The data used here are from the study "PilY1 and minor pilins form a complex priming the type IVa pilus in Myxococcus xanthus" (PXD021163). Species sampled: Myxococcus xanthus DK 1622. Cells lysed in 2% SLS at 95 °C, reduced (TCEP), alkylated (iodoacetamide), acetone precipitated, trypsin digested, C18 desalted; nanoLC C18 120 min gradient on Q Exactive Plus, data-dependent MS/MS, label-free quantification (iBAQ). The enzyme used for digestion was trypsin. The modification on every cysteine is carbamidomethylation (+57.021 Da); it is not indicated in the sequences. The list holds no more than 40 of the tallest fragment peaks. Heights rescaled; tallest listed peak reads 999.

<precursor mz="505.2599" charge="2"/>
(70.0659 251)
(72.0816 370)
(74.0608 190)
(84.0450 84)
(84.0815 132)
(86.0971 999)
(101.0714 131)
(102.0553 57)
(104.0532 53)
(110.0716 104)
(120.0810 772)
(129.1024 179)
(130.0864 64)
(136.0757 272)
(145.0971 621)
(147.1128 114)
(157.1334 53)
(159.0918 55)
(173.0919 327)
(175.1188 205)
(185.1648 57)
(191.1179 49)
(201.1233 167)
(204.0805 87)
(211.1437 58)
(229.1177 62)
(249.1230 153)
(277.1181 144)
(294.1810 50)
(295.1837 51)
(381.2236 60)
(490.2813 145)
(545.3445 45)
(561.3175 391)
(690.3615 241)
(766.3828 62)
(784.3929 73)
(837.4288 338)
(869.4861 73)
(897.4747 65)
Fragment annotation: 175.1188 y1, 490.2813 y4, 561.3175 y5, 690.3615 y6, 837.4288 y7, 173.0919 b2, 74.0608 a1, 145.0971 a2, 249.1230 internal FE-CO, 277.1181 internal FE, 84.0450 immonium E-H2O, 86.0971 immonium L/I, 102.0553 immonium E, 104.0532 immonium M, 120.0810 immonium F
Leading candidate: TAFEAALMR
Posterior probability: 99%
Modifications: none
Calculated mass: 1008.5063 Da
Protein: Class I glutamine amidotransferase family protein (MXAN_5086, Q1D283)
Location: 103-111
Species: Myxococcus xanthus
Order taken from the database: T1-A2, A6-M8